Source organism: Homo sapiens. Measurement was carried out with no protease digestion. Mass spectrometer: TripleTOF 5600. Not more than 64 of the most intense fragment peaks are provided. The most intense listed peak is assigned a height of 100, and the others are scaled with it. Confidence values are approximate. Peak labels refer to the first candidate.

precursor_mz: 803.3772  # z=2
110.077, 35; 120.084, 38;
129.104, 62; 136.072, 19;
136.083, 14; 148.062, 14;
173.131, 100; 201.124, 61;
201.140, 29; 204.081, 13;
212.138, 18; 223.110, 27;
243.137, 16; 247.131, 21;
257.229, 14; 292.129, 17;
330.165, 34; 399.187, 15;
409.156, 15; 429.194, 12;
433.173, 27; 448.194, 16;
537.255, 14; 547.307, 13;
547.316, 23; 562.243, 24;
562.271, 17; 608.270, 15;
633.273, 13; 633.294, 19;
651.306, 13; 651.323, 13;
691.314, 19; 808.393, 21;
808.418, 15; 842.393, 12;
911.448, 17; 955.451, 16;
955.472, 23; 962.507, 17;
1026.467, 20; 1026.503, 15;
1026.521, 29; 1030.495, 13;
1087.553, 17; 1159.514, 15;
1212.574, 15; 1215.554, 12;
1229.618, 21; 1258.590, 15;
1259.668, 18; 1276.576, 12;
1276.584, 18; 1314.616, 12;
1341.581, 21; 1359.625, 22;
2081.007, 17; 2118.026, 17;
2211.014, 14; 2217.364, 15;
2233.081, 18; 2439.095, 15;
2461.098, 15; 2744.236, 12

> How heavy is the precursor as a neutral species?
1604.740 Da = 2 × (m/z − 1.00728).

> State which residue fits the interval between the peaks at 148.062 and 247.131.
It works out to 99.069, which fits valine (V) (residue mass 99.068).

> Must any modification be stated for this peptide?
Yes, it is modified: oxidation on M9.

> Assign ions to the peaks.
{"immonium F": 120.084, "y1": 148.062, "a2": 173.131, "b2": 201.124, "y2": 247.131, "b3": 330.165, "b4-H2O": 399.187, "int. FNM[Oxidation]": 409.156, "int. FNM[Oxidation]K": 537.255, "y5": 547.307, "b5-H2O": 562.243, "b6-H2O": 633.294, "b6": 651.306, "y7": 808.393, "y8": 955.451, "y9": 1026.503, "b11": 1258.590, "y11": 1276.584, "b12": 1359.625}

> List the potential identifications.
SLESYAFNM[Oxidation]KATVE
Confidence: 99%

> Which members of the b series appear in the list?
b2, b3, b6, b11 and b12.

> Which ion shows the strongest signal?
m/z 173.131: a2, the first 2 residues (SL), charge 1+, minus CO.

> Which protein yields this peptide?
Heat shock cognate 71 kDa protein (HSPA8, P11142), residues 541 to 554.

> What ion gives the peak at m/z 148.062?
That's y1 at m/z 148.062, in other words the last residue (E), charge 1+.